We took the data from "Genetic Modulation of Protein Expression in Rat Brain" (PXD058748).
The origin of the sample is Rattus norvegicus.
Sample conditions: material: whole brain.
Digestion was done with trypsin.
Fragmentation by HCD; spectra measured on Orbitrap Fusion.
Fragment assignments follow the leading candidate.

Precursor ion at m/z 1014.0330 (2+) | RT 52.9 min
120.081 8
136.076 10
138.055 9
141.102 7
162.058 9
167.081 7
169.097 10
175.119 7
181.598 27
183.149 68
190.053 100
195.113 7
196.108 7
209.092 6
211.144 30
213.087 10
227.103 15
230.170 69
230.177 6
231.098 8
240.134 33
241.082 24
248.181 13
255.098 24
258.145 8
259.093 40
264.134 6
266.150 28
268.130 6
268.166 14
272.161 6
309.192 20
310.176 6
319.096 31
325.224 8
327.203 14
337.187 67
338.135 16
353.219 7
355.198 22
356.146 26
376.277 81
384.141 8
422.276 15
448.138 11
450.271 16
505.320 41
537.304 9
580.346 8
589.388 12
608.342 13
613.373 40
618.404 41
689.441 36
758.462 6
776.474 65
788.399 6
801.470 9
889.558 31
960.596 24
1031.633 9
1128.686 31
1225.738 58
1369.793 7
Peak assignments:
  376.277 y1 +K[+229.1629]
  505.320 y2 +E
  618.404 y3 +L
  689.441 y4 +A
  776.474 y5 +S
  889.558 y6 +L
  960.596 y7 +A
  1031.633 y8 +A
  1128.686 y9 +P
  1225.738 y10 +P
  613.373 y10^2
  1369.793 y12 +GS
  190.053 b1 +[+42.0106]-M[+15.9949]
  319.096 b2 +E
  448.138 b3 +E
  758.462 y5-18
  255.098 b2-64
  384.141 b3-64
  162.058 a1
  141.102 internal-PA-28
  169.097 internal-PA
  183.149 internal-PL-28
  195.113 internal-PP
  209.092 internal-EP-18
  211.144 internal-PL
  227.103 internal-EP
  231.098 internal-EE-28
  240.134 internal-PAA
  241.082 internal-EE-18
  258.145 internal-LGS
  259.093 internal-EE
  266.150 internal-PPA
  268.166 internal-PLG
  272.161 internal-ALS
  337.187 internal-PPAA
  338.135 internal-EEP-18
  353.219 internal-PAAL
  355.198 internal-PLGS
  356.146 internal-EEP
  450.271 internal-PPAAL
  537.304 internal-PPAALS
  230.170 whole tag
Proposed sequence: [+42.0106]-M[+15.9949]EEPLGSPPAALSALEK[+229.1629]
Posterior probability: 0.99
Alternatives: none
Molecular formula: C86[13C]4H148N19[15N]O30S
Calculated mass: 2026.0495 Da
Order not fixed by the main ion series: P4-L5, G6-S7